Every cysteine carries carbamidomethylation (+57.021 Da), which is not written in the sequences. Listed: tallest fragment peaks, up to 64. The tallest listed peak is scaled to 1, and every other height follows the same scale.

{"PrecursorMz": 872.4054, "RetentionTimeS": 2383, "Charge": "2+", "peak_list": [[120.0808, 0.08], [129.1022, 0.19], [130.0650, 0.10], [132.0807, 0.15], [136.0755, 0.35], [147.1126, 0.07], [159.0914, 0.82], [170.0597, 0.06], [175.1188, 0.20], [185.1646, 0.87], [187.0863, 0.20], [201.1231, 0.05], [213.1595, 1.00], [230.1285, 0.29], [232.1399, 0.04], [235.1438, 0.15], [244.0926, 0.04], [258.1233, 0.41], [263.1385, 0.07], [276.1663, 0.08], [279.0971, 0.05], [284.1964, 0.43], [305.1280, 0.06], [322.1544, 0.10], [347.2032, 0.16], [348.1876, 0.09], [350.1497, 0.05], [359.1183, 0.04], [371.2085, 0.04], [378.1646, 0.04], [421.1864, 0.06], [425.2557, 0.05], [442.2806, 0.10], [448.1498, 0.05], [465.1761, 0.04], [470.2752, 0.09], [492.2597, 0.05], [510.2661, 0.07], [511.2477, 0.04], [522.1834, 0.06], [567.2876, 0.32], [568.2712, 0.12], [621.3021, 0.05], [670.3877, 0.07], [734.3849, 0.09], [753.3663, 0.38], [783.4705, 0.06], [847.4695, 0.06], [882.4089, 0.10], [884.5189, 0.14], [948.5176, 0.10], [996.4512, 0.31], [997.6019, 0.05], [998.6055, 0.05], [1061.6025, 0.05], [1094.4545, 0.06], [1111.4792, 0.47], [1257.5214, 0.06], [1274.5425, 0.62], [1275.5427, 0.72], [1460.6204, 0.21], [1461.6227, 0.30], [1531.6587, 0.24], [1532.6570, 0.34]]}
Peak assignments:
175.1188 → y1 +R
276.1663 → y2 +T
347.2032 → y3 +A
510.2661 → y4 +Y
567.2876 → y5 +G
753.3663 → y6 +W
882.4089 → y7 +E
996.4512 → y8 +N
1111.4792 → y9 +D
1274.5425 → y10 +Y
1460.6204 → y11 +W
1531.6587 → y12 +A
213.1595 → b2 +VL
284.1964 → b3 +A
470.2752 → b4 +W
492.2597 → y4-H2O
1094.4545 → y9-NH3
1257.5214 → y10-NH3
185.1646 → a2
442.2806 → a4
230.1285 → int. AW-CO
244.0926 → int. NE
258.1233 → int. AW
279.0971 → int. YD
322.1544 → int. WY-CO
350.1497 → int. WY
359.1183 → int. DNE
371.2085 → int. LAW
421.1864 → int. AWY
465.1761 → int. WYD
522.1834 → int. YDNE
136.0755 → imm. Y
159.0914 → imm. W
1275.5427 → y10 iso1
1461.6227 → y11 iso1
1532.6570 → y12 iso1
Candidate peptides:
#1 VLAWYDNEWGYATR - highly likely, 90%
Calculated mass: 1742.8053 Da
Bond coverage: 12 of 13
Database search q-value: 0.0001
Source protein: Glyceraldehyde-3-phosphate dehydrogenase (gap, B5Y8H9)
Position in protein: 310-323
Observed mass: 1742.796 Da
Stretches of unproven order: V1-L2

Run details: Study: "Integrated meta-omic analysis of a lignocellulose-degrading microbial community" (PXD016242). The sample: organism: SEM1b microbial consortium (Ruminiclostridium thermocellum, Coprothermobacter proteolyticus, Methanothermobacter thermautotrophicus and others); material: cells from culture; medium: spruce cellulose medium; time: 13 h. The sample was digested using trypsin. Fragmentation by HCD; spectra measured on Q Exactive.